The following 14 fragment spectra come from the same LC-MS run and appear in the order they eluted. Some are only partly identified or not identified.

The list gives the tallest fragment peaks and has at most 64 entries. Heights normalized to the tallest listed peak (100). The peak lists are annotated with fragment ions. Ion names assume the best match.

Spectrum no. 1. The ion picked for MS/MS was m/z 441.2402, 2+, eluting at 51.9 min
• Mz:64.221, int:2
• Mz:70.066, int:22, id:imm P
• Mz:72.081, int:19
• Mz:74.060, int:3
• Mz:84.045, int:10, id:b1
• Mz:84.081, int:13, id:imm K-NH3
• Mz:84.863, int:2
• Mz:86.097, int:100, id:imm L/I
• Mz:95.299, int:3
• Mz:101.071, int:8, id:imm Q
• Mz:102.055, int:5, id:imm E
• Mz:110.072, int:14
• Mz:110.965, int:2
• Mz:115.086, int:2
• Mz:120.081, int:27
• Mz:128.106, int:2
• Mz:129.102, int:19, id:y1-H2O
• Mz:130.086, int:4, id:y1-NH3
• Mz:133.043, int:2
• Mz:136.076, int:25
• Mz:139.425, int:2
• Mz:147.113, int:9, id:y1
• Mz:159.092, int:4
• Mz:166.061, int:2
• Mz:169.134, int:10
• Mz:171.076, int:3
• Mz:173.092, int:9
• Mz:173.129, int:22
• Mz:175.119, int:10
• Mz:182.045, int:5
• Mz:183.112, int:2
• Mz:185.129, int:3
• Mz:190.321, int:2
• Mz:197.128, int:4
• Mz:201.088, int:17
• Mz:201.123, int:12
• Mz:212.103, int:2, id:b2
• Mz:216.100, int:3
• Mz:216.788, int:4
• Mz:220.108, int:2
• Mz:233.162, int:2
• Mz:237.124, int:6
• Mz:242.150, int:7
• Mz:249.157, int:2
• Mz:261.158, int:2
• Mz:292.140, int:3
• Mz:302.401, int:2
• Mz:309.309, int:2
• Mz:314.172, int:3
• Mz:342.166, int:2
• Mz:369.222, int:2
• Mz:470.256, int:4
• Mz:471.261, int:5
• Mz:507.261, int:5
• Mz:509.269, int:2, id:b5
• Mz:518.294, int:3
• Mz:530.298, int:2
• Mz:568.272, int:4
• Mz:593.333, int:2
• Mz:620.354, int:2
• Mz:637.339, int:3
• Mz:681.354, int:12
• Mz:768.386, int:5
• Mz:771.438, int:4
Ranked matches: {"(+26.02)-GQPLSPEK": "15%", "SLYGLGGSK": "10%"}
Different peptides fit this precursor.
Precursor neutral mass: 880.466 Da

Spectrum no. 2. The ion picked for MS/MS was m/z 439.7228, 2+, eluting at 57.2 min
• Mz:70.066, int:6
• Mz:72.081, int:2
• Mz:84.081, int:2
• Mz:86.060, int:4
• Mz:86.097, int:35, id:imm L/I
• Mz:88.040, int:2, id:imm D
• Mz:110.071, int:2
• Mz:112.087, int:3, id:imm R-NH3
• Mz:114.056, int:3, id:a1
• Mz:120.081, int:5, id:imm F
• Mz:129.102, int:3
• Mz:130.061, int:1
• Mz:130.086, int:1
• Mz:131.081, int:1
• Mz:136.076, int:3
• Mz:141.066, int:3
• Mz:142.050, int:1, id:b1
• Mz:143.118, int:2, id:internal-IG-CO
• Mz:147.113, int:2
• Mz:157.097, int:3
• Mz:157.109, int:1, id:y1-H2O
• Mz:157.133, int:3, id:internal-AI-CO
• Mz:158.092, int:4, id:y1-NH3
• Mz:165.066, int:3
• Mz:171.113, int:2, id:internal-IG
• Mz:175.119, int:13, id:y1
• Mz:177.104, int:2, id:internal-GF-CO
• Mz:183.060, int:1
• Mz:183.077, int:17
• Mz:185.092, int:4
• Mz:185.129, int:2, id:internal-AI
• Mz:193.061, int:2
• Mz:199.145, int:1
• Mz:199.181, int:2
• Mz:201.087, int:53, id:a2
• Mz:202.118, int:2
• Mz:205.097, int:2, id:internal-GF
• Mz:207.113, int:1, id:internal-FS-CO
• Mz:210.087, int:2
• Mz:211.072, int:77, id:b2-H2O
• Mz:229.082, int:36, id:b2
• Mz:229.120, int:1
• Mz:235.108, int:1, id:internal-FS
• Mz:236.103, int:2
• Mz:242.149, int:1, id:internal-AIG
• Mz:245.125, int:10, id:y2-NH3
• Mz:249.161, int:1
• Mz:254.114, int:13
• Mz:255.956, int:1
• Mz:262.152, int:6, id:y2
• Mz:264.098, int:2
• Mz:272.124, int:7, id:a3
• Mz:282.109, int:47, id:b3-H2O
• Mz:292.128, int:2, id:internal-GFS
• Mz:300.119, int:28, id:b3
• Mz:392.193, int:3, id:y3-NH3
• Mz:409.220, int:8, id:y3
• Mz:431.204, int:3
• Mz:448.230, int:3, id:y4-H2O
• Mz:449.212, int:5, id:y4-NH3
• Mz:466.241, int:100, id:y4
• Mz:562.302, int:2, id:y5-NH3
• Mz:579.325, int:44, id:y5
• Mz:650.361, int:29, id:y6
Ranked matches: {"(+26.02)-DSAIGFSR": "90%"}
Modifications: an acetaldehyde adduct on the N-terminus
Precursor mass error: +1.9 ppm
Intensity explained: 85%
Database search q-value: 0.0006
Precursor neutral mass: 877.431 Da
Order taken from the database: none

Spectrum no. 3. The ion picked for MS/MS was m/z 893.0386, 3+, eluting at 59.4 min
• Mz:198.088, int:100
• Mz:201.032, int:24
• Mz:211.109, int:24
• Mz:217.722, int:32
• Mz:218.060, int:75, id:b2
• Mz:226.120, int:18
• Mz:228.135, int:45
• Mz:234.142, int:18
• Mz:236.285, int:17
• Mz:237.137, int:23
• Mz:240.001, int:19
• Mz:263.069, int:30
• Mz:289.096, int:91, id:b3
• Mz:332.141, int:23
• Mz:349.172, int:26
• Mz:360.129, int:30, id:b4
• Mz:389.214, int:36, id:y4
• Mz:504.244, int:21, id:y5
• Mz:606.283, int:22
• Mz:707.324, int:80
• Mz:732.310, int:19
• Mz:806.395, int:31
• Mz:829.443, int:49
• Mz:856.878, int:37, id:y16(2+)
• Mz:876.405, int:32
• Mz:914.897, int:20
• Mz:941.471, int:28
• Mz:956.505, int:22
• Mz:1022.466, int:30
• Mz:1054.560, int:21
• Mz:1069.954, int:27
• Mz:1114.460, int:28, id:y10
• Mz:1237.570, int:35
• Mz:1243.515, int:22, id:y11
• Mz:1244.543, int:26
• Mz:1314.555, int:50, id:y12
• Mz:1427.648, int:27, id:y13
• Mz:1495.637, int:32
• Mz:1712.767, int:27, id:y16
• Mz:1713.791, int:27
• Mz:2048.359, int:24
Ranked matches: {"GC(+57.02)AADDIM(+15.99)DPTSLAETQEDHN(+0.98)GGQK": "90%"}
Modifications: carbamidomethylation on C2, oxidation on M8 and deamidation on N21
Precursor mass error: +0.9 ppm
Intensity explained: 32%
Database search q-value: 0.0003
Precursor neutral mass: 2676.094 Da
Order taken from the database: G1-C2, D5-D9, P10-S12, T16-H20, G22-K25

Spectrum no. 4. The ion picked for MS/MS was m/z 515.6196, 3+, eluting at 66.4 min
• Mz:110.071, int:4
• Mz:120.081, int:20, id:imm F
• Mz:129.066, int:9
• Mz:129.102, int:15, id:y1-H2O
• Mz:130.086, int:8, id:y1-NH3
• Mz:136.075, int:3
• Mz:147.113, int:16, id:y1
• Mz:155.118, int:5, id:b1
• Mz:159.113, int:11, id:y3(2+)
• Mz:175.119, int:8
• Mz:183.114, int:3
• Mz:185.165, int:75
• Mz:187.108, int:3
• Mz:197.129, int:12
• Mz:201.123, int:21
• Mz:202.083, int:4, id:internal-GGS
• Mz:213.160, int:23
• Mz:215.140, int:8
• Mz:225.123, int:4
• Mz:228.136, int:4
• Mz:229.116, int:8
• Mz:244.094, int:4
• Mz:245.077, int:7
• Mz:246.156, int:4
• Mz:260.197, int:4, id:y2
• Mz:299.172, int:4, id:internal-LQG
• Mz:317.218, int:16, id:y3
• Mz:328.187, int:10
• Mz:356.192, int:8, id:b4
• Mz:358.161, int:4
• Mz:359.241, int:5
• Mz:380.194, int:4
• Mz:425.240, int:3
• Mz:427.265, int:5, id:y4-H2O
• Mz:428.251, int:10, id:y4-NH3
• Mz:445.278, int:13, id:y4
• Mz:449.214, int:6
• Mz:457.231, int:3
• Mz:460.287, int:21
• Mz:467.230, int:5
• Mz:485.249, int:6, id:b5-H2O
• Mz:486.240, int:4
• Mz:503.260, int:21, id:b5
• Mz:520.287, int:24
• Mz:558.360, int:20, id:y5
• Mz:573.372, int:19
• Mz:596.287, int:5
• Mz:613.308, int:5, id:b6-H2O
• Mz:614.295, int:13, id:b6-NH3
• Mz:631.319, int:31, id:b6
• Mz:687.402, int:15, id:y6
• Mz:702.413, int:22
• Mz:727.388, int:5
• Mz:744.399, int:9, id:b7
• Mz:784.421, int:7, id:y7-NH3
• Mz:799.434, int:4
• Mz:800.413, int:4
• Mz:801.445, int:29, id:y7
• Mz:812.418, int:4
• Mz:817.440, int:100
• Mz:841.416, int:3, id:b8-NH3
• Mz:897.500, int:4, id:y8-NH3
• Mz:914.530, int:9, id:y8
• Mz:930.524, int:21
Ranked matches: {"(+26.02)-KGGSFQLNELQGLK": "90%"}
Modifications: an acetaldehyde adduct on the N-terminus
Precursor mass error: +0.7 ppm
Intensity explained: 40%
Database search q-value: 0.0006
Precursor neutral mass: 1543.837 Da
Order taken from the database: G2-S4

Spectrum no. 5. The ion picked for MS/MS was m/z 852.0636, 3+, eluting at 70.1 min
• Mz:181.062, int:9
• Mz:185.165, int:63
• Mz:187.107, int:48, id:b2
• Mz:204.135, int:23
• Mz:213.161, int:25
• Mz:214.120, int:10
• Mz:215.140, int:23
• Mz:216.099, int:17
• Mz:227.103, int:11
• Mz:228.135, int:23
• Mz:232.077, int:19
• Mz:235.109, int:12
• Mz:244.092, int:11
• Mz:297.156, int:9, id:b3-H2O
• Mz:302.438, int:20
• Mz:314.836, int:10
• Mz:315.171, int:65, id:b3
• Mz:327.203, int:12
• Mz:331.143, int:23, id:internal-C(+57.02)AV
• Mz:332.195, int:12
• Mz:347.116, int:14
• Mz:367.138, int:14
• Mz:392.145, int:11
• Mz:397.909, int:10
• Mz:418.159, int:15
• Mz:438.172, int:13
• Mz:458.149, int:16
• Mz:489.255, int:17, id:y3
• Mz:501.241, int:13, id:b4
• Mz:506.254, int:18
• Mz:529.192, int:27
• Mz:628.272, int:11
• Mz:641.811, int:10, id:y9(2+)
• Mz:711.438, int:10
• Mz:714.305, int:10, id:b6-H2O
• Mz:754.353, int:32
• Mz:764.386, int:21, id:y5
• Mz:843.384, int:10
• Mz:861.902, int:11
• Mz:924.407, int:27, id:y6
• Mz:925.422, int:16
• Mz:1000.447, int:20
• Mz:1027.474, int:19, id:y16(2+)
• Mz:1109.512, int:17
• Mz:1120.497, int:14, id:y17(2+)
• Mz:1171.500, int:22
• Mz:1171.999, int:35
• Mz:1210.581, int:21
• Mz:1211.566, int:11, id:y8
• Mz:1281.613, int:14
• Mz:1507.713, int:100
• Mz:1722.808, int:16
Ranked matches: {"SVQWC(+57.02)AVSQPEATK(+58.01)C(+57.02)FQWQR": "40%"}
Precursor neutral mass: 2553.169 Da

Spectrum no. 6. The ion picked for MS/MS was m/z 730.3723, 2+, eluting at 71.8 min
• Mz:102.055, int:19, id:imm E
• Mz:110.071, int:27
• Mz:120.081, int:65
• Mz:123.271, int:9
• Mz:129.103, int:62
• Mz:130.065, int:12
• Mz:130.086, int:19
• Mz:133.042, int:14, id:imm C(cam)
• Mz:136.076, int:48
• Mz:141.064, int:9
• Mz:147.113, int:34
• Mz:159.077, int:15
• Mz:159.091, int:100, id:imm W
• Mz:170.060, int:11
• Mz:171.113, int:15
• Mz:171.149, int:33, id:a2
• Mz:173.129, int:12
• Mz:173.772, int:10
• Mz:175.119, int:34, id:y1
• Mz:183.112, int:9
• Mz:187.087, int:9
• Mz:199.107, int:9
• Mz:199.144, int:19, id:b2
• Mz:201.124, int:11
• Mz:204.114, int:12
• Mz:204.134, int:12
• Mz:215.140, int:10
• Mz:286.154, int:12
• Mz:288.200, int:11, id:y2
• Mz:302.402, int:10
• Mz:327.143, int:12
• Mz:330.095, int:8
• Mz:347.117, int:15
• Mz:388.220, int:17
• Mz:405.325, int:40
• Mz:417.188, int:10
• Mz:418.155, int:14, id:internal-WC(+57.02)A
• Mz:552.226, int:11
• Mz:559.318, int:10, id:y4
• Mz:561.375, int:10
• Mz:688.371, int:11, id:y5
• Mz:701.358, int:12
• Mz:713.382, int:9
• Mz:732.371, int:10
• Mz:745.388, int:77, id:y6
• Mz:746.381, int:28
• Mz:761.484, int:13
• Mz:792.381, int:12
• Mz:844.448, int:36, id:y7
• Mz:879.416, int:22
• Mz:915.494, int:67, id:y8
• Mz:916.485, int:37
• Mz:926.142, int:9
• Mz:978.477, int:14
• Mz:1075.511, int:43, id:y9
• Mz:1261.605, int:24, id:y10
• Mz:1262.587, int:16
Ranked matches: {"VVWC(+57.02)AVGEQE(+14.02)LR": "85%"}
Modifications: carbamidomethylation on C4 and methylation on E10
Precursor mass error: +0.8 ppm
Intensity explained: 41%
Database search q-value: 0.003
Precursor neutral mass: 1458.730 Da
Order taken from the database: Q9-E10

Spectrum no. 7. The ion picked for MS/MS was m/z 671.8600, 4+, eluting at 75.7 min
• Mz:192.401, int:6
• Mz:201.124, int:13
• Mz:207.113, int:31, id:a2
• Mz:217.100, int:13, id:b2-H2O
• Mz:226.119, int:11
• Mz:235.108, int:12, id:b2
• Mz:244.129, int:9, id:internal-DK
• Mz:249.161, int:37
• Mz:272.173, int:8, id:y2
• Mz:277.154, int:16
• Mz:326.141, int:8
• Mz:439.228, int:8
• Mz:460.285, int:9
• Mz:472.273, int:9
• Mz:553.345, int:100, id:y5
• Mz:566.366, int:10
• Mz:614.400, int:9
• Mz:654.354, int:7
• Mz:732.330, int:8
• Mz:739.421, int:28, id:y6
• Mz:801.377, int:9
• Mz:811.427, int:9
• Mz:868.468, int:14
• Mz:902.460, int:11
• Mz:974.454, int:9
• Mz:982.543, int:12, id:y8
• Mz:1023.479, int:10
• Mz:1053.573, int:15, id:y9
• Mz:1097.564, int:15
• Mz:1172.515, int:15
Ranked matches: {"FSEGRGSRPQ(+0.98)GPFLIADKWPALPR with an M+1 precursor": "65%", "FSEGRGSRPQGPFLIADKWPALPR with an M+2 precursor": "25%"}
Either deamidation, or the instrument picked a heavier isotope.
Precursor neutral mass: 2683.411 Da (M+1 peak)

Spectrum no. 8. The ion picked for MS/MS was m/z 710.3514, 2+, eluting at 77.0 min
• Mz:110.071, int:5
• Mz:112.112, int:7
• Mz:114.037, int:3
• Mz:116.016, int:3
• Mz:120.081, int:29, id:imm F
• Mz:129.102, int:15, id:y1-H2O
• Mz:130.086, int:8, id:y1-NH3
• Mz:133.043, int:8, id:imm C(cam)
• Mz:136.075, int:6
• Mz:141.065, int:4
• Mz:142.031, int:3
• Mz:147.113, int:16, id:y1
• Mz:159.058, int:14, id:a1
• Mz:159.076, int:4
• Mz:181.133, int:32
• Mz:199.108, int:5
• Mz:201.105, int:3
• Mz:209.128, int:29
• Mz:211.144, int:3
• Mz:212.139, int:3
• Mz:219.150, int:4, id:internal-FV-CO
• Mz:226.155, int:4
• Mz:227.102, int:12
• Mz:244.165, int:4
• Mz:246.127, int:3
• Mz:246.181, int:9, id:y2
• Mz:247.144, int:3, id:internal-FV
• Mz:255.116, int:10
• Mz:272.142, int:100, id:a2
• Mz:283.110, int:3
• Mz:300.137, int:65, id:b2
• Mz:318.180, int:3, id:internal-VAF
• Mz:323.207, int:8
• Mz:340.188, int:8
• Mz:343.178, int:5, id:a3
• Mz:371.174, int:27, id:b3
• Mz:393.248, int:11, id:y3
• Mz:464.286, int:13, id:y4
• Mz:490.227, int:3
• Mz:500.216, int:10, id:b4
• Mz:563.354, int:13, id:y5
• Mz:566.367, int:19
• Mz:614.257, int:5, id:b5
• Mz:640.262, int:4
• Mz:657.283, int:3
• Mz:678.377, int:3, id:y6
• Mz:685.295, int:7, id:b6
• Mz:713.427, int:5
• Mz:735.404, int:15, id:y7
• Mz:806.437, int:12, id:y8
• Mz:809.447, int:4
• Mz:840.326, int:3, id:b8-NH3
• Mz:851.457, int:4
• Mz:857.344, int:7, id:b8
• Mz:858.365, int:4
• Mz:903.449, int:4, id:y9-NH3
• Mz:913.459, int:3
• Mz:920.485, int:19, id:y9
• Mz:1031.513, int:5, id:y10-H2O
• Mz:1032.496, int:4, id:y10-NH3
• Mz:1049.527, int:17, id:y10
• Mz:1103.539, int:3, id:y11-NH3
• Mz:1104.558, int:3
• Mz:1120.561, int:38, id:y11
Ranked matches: {"(+26.02)-C(+57.02)LAENAGDVAFVK": "85%"}
Modifications: an acetaldehyde adduct on the N-terminus and carbamidomethylation on C1
Precursor mass error: +1.3 ppm
Intensity explained: 70%
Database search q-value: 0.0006
Precursor neutral mass: 1418.688 Da
Order taken from the database: C1-L2

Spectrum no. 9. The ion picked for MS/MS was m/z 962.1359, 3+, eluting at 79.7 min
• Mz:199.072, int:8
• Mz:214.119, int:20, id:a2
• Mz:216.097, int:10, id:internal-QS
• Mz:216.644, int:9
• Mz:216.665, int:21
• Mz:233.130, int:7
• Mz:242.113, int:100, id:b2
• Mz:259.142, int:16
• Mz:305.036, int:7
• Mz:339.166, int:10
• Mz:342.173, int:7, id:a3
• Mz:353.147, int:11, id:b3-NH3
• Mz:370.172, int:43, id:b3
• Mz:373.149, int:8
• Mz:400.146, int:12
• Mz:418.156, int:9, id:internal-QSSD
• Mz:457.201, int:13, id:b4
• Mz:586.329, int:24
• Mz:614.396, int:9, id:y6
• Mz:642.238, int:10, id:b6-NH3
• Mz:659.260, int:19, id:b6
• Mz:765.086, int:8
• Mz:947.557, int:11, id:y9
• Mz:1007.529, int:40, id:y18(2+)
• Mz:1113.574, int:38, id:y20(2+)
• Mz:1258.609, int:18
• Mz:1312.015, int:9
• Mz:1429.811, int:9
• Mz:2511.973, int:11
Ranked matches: {"(+26.02)-SQQSSDPDPNC(+57.02)VDRPVEGYLAVAVVR": "40%"}
Precursor neutral mass: 2883.386 Da

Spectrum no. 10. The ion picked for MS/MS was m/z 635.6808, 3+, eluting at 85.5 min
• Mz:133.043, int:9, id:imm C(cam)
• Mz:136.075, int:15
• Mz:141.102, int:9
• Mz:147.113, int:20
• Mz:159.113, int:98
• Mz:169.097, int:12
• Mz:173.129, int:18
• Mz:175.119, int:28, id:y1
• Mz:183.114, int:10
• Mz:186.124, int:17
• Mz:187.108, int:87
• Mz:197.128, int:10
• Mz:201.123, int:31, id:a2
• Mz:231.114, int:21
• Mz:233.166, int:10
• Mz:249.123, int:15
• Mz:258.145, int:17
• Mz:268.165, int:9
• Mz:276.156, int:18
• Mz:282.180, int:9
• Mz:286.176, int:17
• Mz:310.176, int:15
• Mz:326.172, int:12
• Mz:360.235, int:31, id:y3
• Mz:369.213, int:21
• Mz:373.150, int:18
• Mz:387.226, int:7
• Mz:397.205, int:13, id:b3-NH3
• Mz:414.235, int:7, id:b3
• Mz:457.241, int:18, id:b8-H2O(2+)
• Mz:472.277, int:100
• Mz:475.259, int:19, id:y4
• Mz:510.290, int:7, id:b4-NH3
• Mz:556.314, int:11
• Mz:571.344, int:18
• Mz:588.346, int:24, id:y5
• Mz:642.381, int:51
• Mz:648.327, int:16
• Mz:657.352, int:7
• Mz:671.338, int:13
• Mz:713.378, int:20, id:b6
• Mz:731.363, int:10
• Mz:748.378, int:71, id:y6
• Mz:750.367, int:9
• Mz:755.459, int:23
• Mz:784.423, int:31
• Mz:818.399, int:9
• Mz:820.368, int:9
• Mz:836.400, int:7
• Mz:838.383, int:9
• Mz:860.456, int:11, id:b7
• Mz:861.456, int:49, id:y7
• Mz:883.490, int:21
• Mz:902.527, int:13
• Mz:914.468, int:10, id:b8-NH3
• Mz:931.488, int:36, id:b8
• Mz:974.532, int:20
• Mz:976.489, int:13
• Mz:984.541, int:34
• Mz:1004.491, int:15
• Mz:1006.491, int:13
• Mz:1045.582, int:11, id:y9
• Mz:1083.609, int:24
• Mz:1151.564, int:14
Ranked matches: {"DLK(+57.02)LADFALLC(+57.02)LDGKR": "40%", "(+57.02)-DLKLADFALLC(+57.02)LDGKR": "20%", "D(+57.02)LKLADFALLC(+57.02)LDGKR": "10%"}
The doubt is over which residue is modified.
Precursor neutral mass: 1904.021 Da

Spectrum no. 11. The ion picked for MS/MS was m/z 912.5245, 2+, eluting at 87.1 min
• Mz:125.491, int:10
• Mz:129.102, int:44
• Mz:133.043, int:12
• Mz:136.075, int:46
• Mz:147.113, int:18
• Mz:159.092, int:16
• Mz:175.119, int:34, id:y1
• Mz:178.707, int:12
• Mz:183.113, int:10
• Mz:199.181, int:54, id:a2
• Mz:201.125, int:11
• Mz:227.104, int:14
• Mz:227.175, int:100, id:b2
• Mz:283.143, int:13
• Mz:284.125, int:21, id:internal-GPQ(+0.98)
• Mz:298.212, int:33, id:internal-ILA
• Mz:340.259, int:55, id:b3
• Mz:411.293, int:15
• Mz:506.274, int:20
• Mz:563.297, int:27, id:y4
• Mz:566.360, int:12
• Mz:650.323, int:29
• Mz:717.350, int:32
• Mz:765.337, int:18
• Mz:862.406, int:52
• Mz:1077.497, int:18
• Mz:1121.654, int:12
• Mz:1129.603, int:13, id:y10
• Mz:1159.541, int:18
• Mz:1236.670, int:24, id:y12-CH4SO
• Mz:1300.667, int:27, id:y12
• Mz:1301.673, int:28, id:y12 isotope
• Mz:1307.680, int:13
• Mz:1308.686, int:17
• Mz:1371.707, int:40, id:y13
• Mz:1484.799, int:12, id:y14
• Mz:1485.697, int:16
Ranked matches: {"LIILANGGPQ(+0.98)ALVQIM(+15.99)R": "65%", "LIILAN(+0.98)GGPQALVQIM(+15.99)R": "15%"}
The doubt is over which residue is modified.
Precursor neutral mass: 1823.034 Da

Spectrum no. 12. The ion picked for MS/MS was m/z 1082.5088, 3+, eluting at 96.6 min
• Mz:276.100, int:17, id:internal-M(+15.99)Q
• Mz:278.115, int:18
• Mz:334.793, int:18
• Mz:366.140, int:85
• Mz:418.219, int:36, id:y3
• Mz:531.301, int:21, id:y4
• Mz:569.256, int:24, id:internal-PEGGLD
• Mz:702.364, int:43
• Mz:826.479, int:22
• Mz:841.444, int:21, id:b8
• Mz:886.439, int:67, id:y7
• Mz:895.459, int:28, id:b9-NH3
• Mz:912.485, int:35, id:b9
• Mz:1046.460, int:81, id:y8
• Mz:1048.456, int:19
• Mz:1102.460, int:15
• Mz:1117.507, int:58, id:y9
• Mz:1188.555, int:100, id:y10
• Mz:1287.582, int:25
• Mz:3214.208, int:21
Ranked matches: {"QLISGNLDAPEGGLDAMM(+15.99)QVAAC(+57.02)PEEIGWR with an M+1 precursor": "55%", "QLISGNLDAPEGGLDAM(+15.99)MQVAAC(+57.02)PEEIGWR with an M+1 precursor": "35%"}
The doubt is over which residue is modified.
Precursor neutral mass: 3244.505 Da (M+1 peak)

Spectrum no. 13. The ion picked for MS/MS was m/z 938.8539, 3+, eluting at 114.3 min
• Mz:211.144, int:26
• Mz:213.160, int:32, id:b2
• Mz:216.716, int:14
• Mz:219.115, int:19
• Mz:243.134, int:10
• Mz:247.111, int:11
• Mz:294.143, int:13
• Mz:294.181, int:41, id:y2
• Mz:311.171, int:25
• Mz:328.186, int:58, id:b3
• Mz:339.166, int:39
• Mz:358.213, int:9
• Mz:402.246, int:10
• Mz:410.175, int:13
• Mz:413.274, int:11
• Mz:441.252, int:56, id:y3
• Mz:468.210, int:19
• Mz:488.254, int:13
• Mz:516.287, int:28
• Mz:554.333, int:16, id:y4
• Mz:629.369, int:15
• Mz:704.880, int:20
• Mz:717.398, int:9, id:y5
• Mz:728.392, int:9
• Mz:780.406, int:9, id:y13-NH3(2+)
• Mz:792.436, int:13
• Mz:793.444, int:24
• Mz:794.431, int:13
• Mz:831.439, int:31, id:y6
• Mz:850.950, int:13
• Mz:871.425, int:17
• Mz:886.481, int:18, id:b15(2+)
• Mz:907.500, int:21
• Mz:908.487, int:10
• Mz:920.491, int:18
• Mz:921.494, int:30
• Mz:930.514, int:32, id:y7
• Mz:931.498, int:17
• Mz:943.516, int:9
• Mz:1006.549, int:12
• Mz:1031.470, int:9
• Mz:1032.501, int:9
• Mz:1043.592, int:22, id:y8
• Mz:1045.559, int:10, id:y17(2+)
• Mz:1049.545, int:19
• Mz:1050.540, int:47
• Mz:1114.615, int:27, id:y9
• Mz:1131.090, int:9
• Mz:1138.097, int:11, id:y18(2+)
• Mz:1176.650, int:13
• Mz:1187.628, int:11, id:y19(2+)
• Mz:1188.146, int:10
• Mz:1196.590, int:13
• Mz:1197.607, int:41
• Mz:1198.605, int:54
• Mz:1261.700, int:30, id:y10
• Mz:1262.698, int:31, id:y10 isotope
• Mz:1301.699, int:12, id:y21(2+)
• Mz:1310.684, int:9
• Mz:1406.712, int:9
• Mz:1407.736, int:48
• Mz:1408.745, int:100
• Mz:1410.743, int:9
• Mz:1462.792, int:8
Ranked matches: {"IVDLVK(+57.02)ELDRDTVFALVNYIFFK": "70%", "IVDLVKE(+57.02)LDRDTVFALVNYIFFK": "5%", "IVDLVKELD(+57.02)RDTVFALVNYIFFK": "5%", "IVDLVKELDRD(+57.02)TVFALVNYIFFK": "5%"}
The doubt is over which residue is modified.
Precursor neutral mass: 2813.540 Da

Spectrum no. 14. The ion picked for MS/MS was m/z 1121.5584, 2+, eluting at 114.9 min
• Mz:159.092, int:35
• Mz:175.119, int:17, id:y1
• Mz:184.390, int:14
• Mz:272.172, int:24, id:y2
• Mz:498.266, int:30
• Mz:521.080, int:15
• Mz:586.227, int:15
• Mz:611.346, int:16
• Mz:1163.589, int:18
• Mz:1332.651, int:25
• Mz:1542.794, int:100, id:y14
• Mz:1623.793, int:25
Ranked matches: {"Q(+0.98)PRC(+57.02)GVPDVAQFVLTEGNPR with an M+1 precursor": "35%", "QPRC(+57.02)GVPDVAQFVLTEGN(+0.98)PR with an M+1 precursor": "10%", "QPRC(+57.02)GVPDVAQ(+0.98)FVLTEGNPR with an M+1 precursor": "5%", "QPRC(+57.02)GVPDVAQFVLTEGNPR with an M+2 precursor": "5%"}
Either deamidation, or the instrument picked a heavier isotope.
Precursor neutral mass: 2241.102 Da (M+1 peak)

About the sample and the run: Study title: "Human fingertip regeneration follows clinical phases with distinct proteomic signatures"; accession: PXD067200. The analysed material came from Homo sapiens. Sample details: material: wound fluid; clinical group: fingertip amputation wound; treatment: silicone finger cap. Digestion enzyme: trypsin. The instrument was Q Exactive HF.